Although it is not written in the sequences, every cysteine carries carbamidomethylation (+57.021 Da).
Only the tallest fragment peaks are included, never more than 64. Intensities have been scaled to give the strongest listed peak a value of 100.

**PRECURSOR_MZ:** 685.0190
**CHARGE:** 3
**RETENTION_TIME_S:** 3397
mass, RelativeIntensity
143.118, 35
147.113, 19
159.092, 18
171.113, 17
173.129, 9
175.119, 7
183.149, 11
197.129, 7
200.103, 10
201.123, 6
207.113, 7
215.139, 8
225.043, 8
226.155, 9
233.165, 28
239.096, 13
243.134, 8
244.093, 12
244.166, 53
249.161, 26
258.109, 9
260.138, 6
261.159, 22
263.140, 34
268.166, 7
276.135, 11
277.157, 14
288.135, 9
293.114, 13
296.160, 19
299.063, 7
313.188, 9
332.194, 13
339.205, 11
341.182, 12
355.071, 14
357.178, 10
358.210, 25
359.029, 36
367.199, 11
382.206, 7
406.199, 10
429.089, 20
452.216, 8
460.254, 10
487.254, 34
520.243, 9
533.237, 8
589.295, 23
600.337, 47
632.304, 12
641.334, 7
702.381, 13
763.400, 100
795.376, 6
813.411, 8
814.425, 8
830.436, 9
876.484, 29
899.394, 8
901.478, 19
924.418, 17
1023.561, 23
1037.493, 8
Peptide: GITWDENTLFIYLENPK
Conf.: 85%
Competing matches: nothing close
Modifications: none
Backbone bonds with an ion: 9 of 16
Matched peaks:
a2	143.118
y1	147.113
imm(W)	159.092
b2	171.113
int(IT-H2O)	197.129
int(IT)	215.139
y2-H2O	226.155
int(LF-CO)	233.165
int(LE)	243.134
int(EN)	244.093
y2	244.166
int(IY-CO)	249.161
int(TW-CO)	260.138
int(LF)	261.159
int(IY)	277.157
int(TW)	288.135
y3-NH3	341.182
int(LEN)	357.178
y3	358.210
y6^2	382.206
int(YLE)	406.199
y4	487.254
int(YLEN)	520.243
y5	600.337
y6	763.400
y7	876.484
b8-H2O	899.394
y8	1023.561

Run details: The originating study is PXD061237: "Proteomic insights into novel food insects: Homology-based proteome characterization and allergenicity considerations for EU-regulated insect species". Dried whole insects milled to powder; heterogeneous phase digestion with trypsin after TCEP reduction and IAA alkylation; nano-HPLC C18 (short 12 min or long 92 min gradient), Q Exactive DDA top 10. Sample details: material: dried whole insect powder. Proteolysis: trypsin. Recorded on Q Exactive HF.